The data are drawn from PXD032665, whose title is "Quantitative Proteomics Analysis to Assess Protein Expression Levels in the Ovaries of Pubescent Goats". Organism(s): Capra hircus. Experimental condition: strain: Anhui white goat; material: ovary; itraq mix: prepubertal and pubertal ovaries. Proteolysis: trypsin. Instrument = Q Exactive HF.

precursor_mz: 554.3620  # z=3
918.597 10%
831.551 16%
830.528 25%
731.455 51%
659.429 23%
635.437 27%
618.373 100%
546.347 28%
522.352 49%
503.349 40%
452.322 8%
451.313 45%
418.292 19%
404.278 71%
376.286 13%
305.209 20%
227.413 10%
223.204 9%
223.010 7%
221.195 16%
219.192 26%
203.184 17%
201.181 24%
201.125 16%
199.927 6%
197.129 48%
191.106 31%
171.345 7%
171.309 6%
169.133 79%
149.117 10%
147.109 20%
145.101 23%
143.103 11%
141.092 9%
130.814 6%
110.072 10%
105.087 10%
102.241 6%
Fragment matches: y_1 +K[iTRAQ8plex] 451.313, y_2 +A 522.352, y_3 +I 635.437, y_5 +PV 831.551, b_1 +[iTRAQ8plex]-V 404.278, b_2 +V 503.349, b_3 +N[Deamidated] 618.373, b_4 +I 731.455, b_5 +V 830.528, a_1 376.286, int(VP-CO) 169.133, int(VP) 197.129, intact tag 305.209
Suggested sequence: [iTRAQ8plex]-VVN[Deamidated]IVPVIAK[iTRAQ8plex]
Match confidence: 99%
Precursor error: -6.4 ppm
Bond coverage: 8 of 9
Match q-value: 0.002
Precursor neutral mass: 1660.064 Da
Residues whose order the peaks leave open: P6-V7